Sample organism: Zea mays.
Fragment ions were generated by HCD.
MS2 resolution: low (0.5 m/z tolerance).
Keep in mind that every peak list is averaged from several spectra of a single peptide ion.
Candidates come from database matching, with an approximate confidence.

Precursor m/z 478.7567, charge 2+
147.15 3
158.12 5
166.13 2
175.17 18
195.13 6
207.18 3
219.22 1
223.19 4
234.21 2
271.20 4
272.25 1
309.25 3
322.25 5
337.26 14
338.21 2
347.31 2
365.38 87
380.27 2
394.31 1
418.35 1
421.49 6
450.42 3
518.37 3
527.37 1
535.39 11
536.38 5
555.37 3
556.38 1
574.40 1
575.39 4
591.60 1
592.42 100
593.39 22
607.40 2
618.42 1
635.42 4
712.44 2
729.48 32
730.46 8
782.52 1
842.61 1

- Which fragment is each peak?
  175.17 -> y1, 322.25 -> y2, 421.49 -> y3, 535.39 -> y4, 592.42 -> y5, 729.48 -> y6, 450.42 -> y8²⁺, 536.38 -> b6, 635.42 -> b7, 782.52 -> b8, 158.12 -> y1-NH3, 575.39 -> y5-NH3, 712.44 -> y6-NH3, 347.31 -> b4-H2O, 337.26 -> a4, 365.38 -> y6²⁺ or b4, 593.39 -> y5 13C, 730.46 -> y6 13C

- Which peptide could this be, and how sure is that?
  GGLHGNVFR
Estimated confidence: 0.99

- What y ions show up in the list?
  y1, y2, y3, y4, y5, y6 and y8.

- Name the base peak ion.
  m/z 592.42 is due to y5, that is, the last 5 residues (GNVFR), charge 1+.

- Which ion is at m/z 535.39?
  The signal at m/z 535.39 corresponds to y4, namely the last 4 residues (NVFR), charge 1+.